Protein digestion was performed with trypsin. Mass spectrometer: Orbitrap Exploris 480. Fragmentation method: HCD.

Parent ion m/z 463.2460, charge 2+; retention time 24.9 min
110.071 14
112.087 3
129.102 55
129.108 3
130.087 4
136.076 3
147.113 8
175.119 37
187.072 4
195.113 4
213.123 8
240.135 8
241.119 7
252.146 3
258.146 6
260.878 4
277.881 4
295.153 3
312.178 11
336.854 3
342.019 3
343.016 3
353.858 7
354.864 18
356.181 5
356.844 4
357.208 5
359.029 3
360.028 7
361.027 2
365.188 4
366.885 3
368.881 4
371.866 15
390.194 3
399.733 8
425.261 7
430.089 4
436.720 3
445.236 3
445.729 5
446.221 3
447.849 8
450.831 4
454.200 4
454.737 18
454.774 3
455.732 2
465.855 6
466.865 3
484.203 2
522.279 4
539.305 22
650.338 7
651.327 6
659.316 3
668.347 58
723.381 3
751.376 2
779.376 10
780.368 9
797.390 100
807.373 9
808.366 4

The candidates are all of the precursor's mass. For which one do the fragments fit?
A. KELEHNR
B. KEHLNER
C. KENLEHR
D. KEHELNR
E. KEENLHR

Answer: E
Matched fragment ions of the b and y series: 5 for A, 5 for B, 6 for C, 5 for D and 8 for E.

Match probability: 0.99
Annotated peaks: 797.390 [y6+], 668.347 [y5+], 175.119 [y1+], 539.305 [y4+], 454.737 [precursor-NH3++], 110.071 [immonium H], 312.178 [y2+], 779.376 [y6-H2O+], 780.368 [y6-NH3+], 240.135 [b2-H2O+], 241.119 [b2-NH3+], 425.261 [y3+], 650.338 [y5-H2O+], 651.327 [y5-NH3+], 258.146 [b2+], 522.279 [y4-NH3+], 295.153 [y2-NH3+], 723.381 [a6+], 112.087 [immonium R-NH3], 390.194 [y6-H2O++], 751.376 [b6+], 484.203 [b4-NH3+]